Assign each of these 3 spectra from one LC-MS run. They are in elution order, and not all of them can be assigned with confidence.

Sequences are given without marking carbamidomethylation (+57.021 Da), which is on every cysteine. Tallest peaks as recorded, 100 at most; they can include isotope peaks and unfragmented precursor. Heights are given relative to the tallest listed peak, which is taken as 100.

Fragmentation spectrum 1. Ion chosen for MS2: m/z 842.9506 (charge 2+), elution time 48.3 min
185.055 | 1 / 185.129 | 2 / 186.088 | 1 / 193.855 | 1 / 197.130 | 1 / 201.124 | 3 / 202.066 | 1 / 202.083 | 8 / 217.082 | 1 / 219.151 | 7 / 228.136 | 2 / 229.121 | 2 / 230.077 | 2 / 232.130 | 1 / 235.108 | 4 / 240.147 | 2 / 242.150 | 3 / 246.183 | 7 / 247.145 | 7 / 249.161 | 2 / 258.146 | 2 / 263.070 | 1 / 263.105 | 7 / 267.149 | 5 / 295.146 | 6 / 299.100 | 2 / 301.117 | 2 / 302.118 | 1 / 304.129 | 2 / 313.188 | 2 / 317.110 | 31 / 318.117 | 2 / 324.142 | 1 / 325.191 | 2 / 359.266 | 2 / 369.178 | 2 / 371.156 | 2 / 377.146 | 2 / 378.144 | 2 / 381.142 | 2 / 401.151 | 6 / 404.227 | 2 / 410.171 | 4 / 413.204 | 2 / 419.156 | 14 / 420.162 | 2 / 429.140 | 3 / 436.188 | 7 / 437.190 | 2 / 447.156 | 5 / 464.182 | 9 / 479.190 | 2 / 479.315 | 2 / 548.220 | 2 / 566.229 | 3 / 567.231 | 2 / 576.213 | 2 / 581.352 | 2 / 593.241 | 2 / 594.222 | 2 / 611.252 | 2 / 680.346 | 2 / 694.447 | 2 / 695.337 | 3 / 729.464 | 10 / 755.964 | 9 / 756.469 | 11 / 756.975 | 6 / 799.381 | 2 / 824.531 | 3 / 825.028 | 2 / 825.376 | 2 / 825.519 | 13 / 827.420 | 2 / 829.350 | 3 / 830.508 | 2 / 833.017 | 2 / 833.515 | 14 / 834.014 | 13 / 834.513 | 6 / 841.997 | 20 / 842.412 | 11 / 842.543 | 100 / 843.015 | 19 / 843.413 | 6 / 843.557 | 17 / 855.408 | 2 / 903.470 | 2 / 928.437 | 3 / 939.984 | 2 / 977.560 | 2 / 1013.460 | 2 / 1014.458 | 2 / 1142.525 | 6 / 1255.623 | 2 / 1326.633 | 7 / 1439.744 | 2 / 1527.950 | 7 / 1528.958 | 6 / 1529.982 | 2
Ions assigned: 246.18 is y2+, 359.27 is y3+, 729.46 is y7+, 830.51 is y8+, 977.56 is y9+, 185.13 is b2+, 242.15 is b3+, 313.19 is b4+, 855.41 is b8+, 1013.46 is b10+, 1326.63 is b13+, 1439.74 is b14+, 1014.46 is b10+ isotope
Candidates:
  AIGAEEHFTGVVDLVK (0.80)
  other (0.20)
Observed mass: 1683.887 Da

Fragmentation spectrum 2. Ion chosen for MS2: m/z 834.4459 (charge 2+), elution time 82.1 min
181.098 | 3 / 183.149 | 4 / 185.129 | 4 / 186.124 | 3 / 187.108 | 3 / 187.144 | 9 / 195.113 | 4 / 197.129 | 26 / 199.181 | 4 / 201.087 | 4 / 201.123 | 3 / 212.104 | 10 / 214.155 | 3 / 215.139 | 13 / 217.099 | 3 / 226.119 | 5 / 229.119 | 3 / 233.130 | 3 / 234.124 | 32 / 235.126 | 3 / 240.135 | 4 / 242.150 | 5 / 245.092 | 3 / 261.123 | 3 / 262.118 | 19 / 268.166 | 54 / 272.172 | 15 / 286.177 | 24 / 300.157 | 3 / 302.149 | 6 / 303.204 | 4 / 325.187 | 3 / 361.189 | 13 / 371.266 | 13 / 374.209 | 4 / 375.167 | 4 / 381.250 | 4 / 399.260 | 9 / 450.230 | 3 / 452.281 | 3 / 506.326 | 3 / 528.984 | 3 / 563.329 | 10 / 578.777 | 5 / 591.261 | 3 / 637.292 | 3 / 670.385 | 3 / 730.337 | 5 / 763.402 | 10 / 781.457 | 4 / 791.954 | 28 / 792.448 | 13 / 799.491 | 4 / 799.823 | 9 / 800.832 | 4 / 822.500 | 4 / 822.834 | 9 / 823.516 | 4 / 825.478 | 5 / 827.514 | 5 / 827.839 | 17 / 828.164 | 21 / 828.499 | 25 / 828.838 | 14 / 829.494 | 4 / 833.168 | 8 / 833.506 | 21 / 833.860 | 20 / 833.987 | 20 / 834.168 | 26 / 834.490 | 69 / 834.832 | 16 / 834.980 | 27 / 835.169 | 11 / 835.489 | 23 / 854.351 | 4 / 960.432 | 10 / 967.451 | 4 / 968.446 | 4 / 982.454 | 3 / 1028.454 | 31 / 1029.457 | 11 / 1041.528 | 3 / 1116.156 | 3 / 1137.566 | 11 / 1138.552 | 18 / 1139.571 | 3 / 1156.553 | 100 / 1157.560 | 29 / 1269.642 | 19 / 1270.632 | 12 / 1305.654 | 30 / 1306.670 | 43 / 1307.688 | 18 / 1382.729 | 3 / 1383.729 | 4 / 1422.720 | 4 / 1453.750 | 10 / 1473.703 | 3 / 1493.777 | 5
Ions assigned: 303.20 is y3+, 730.34 is y6+, 960.43 is y8+, 1156.55 is y10+, 578.78 is y10++, 1269.64 is y11+, 1382.73 is y12+, 1453.75 is y13+, 215.14 is b2+, 286.18 is b3+, 399.26 is b4+, 1422.72 is b13+, 1138.55 is y10-H2O+, 197.13 is b2-H2O+, 268.17 is b3-H2O+, 381.25 is b4-H2O+, 187.14 is a2+, 371.27 is a4+, 1157.56 is y10+ isotope, 1383.73 is y12+ isotope
Candidates:
  ITAILPVTEFEEGVK, carrying a sodium ion in place of a proton (+21.982 Da) at an undetermined site (0.90)
Observed mass: 1666.877 Da

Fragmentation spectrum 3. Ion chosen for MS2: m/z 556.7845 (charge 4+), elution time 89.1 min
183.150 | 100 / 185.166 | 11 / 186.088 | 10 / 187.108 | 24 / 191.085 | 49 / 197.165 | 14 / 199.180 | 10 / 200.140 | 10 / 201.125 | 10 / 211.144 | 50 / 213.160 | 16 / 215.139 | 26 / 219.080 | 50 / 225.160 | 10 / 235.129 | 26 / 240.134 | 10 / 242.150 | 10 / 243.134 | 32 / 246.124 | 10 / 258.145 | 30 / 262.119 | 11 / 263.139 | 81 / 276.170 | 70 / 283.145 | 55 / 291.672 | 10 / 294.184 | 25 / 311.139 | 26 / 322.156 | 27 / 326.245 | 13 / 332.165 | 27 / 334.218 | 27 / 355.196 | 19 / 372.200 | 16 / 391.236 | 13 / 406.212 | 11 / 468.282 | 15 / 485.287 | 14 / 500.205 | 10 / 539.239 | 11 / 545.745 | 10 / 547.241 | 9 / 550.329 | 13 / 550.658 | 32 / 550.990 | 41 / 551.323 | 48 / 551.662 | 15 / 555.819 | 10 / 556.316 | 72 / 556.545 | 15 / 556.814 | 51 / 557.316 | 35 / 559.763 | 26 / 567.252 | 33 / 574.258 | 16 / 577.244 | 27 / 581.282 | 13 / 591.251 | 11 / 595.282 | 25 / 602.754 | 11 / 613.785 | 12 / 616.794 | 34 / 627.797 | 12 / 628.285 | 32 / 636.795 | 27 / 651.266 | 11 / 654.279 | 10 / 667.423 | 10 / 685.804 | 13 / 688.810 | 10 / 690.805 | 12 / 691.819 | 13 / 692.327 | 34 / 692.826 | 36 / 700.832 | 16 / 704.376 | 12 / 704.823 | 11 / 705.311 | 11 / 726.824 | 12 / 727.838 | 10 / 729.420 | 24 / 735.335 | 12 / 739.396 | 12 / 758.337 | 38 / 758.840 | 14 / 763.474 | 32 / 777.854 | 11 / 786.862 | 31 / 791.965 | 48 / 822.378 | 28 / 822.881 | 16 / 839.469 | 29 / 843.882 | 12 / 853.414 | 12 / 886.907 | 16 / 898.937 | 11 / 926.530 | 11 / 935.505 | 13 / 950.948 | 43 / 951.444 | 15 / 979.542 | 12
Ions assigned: 406.21 is y3+, 704.38 is y6+, 786.86 is y14++, 822.38 is y15++, 950.95 is y18++, 211.14 is b2+, 468.28 is b5+, 777.85 is y14-H2O++, 183.15 is a2+, 822.88 is y15++ isotope, 951.44 is y18++ isotope
Candidates:
  IPISGIAGDQQAALFGQLCVK and a calcium ion in place of two protons (+37.947 Da), position not fixed by the fragments (0.40)
  other (0.60)
Observed mass: 2223.109 Da

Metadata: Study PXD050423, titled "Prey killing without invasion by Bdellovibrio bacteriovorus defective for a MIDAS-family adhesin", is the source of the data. Recorded for this sample: organism: Escherichia coli prey with Bdellovibrio bacteriovorus predator; strain: B. bacteriovorus HD100 Δbd0875 on E. coli S17-1; material: empty bdelloplasts enriched by Percoll gradient; genotype: predator deletion of bd0875 (MIDAS adhesin). The proteins had been digested by trypsin. Fragmentation was carried out by HCD, with Q Exactive as the instrument.